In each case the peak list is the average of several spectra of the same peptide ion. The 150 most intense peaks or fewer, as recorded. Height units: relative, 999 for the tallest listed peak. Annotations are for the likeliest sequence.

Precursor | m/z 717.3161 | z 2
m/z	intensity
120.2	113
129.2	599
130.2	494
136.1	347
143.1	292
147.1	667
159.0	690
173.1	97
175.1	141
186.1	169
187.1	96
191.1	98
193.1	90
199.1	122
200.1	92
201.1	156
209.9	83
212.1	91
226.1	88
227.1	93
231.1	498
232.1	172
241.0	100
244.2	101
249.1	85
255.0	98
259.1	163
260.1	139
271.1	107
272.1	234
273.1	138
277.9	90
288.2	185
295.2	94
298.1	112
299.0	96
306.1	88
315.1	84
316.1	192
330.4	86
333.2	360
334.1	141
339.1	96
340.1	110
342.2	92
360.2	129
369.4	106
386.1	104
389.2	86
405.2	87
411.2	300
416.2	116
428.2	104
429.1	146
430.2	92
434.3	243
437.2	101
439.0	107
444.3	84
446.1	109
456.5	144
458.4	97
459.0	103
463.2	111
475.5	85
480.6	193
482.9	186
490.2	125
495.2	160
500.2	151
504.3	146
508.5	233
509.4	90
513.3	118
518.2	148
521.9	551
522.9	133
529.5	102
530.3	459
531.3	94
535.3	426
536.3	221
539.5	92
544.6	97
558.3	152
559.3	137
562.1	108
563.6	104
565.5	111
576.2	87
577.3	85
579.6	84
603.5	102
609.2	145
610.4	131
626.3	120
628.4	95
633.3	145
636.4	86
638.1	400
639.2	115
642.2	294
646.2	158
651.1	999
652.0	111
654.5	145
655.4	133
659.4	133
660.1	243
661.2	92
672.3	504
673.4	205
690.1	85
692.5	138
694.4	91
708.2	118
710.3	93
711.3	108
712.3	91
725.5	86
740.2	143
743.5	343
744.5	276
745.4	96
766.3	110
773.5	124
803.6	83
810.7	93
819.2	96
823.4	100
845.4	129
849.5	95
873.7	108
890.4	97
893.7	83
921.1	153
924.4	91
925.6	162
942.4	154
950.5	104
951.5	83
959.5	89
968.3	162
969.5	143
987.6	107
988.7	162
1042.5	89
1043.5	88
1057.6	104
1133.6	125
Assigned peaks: y1 = 147.1, y2 = 333.2, y3 = 434.3, y4 = 535.3, y5 = 672.3, y6 = 743.5, y7 = 890.4, y1-H2O = 129.2, y2-NH3 = 316.1, y3-H2O = 416.2, y4-NH3 = 518.2, y8-H3PO4 = 959.5, b2-NH3 = 259.1, b3-NH3 = 360.2, imm W = 159.0, y5 iso1 = 673.4
Matches:
1) QFTS[Phospho]FAHTTWK - 95%
2) QFT[Phospho]SFAHTTWK - 5%
The peaks do not settle the modification site.
Modified residues: phosphorylation on S4 | Elemental formula: C64H89N16O20P | Theoretical neutral mass: 1432.6177 Da | Bonds covered: 7 of 10 | Order not shown by the fragments: Q1-S4

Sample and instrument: This one is from Zea mays. Precursors were fragmented using HCD. Fragment masses are of low resolution, good to about 0.5 m/z.